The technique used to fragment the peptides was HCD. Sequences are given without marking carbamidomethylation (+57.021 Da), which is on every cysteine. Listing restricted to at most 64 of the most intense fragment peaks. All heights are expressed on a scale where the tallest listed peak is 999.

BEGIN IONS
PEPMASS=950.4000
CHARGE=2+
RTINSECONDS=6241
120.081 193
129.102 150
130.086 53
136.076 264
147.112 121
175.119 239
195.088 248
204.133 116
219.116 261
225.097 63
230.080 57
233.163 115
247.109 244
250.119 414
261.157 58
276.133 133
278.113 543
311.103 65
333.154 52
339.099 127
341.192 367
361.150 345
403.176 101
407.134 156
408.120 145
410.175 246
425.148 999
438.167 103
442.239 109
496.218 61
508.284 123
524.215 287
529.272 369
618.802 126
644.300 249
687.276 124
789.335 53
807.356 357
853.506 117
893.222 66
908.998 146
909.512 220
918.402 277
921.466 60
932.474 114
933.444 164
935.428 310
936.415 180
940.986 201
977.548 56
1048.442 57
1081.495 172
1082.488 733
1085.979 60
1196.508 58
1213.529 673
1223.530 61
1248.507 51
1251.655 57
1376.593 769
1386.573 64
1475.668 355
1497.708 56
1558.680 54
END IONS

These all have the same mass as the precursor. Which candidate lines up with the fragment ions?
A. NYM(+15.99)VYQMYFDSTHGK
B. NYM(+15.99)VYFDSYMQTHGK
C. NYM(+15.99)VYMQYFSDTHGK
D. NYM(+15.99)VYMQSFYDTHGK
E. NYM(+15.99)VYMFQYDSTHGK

E
Number of matched b and y ions: 13 for A, 11 for B, 13 for C, 12 for D and 16 for E.

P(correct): 99%
Labelled peaks: imm F = 120.08 | y1-H2O = 129.10 | y1-NH3 = 130.09 | imm Y = 136.08 | y1 = 147.11 | int. HG = 195.09 | y2 = 204.13 | int. M(+15.99)V-CO = 219.12 | int. M(+15.99)V = 247.11 | a2 = 250.12 | int. FQ = 276.13 | b2 = 278.11 | int. YM(+15.99) = 311.10 | y3 = 341.19 | b3-CH4SO = 361.15 | b3-H2O = 407.13 | b3-NH3 = 408.12 | int. YM(+15.99)V = 410.18 | b3 = 425.15 | y4 = 442.24 | a4 = 496.22 | b4 = 524.22 | y5 = 529.27 | y6 = 644.30 | b5 = 687.28 | y7 = 807.36 | y8-NH3 = 918.40 | y8 = 935.43 | y9 = 1082.49 | y10-NH3 = 1196.51 | y10 = 1213.53 | y11 = 1376.59 | y12 = 1475.67